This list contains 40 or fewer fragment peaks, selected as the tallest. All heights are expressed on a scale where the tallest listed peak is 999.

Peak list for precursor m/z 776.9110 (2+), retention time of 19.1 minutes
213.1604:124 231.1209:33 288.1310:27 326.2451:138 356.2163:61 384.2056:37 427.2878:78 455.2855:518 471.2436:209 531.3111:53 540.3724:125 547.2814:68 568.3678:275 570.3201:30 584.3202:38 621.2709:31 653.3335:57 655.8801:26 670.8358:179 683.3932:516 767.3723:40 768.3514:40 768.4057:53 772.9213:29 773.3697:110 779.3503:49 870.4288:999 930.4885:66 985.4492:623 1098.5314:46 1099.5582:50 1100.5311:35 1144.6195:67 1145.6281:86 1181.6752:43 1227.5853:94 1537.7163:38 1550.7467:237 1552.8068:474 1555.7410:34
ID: VILEIDPPEDGISR
Certainty: 0.99
Molecular formula: C68H113N17O24; Explained intensity: 80%; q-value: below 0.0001; Source protein: GCN5-related N-acetyltransferase (Amuc_1271, B2URL1); Location: 107-120; Precursor neutral mass: 1551.807 Da
What each peak is: 547.2814 -> y5, 773.3697 -> y7, 870.4288 -> y8, 985.4492 -> y9, 1098.5314 -> y10, 1227.5853 -> y11, 670.8358 -> y12^2, 213.1604 -> b2, 326.2451 -> b3, 455.2855 -> b4, 568.3678 -> b5, 683.3932 -> b6, 427.2878 -> a4, 540.3724 -> a5, 768.4057 -> parent-NH3^2, 1552.8068 -> parent, 356.2163 -> internal ILE, 471.2436 -> internal LEID

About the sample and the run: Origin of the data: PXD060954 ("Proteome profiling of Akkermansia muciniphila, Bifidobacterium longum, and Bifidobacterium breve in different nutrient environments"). Source organism: Akkermansia muciniphila ATCC BAA-835. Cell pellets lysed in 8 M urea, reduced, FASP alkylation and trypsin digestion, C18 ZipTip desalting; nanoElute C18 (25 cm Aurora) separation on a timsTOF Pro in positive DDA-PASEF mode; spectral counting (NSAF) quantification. The sample: strain: ATCC BAA-835; treatment: monoculture; medium: BHI base medium; material: cell pellet; time: 24 h. Protease for the digest: trypsin. MS/MS acquired on timsTOF Pro.